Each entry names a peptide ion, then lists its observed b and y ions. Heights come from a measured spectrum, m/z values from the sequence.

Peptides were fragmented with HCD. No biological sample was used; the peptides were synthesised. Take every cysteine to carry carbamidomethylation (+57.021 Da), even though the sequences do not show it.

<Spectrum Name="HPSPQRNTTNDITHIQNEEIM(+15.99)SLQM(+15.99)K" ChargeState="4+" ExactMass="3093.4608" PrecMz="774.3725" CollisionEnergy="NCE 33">
<mz>147.113 235.119 294.148 422.207 488.239 533.926 571.620 614.306 622.323 624.789 652.321 681.331 695.335 726.345 731.855 738.349 769.358 776.044 800.385 817.406 856.927 882.442 986.475 1038.490 1254.570</mz>
<intensity>25 100 33 8 6 16 6 11 19 21 13 15 14 7 61 43 15 10 23 8 10 16 12 18 14</intensity>
<annotation>"y1" "b2" "y2" "y3" "b13+++" "b14+++" "b15+++" "b16+++" "y5" "b11++" "b17+++" "b12++" "b18+++" "y18+++" "b13++" "b19+++" "y6" "b20+++" "b14++" "b7" "b15++" "y7" "y25+++" "y17++" "y10"</annotation>
</Spectrum>

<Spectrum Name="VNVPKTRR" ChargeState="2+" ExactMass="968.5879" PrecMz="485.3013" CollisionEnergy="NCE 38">
<mz>175.119 214.119 313.187 329.211 378.746 435.767 657.415 795.484</mz>
<intensity>100 94 7 48 12 19 54 6</intensity>
<annotation>"y1" "b2" "b3" "y5++" "y6++" "y7++" "y5" "b7"</annotation>
</Spectrum>

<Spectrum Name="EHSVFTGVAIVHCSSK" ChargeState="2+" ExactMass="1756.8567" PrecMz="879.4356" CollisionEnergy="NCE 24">
<mz>267.109 354.141 453.209 481.208 600.278 618.266 701.325 717.335 746.385 762.867 806.383 814.914 830.419 857.415 901.456 928.452 1000.524 1041.536 1057.546 1140.605 1158.594 1305.662 1404.730 1491.762</mz>
<intensity>66 23 32 24 26 36 21 30 60 7 8 29 20 30 60 14 15 15 45 33 72 100 32 77</intensity>
<annotation>"b2" "b3" "b4" "y4" "b5" "y5" "b6" "y6" "y14++" "b14++" "b15++" "y15++" "y7" "b8" "y8" "b9" "y9" "b10" "y10" "b11" "y11" "y12" "y13" "y14"</annotation>
</Spectrum>

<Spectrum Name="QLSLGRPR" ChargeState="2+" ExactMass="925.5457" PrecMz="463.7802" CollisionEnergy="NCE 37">
<mz>175.119 242.150 272.172 329.182 343.209 399.751 485.294 598.378</mz>
<intensity>100 10 28 8 5 7 6 5</intensity>
<annotation>"y1" "b2" "y2" "b3" "y6++" "y7++" "y4" "y5"</annotation>
</Spectrum>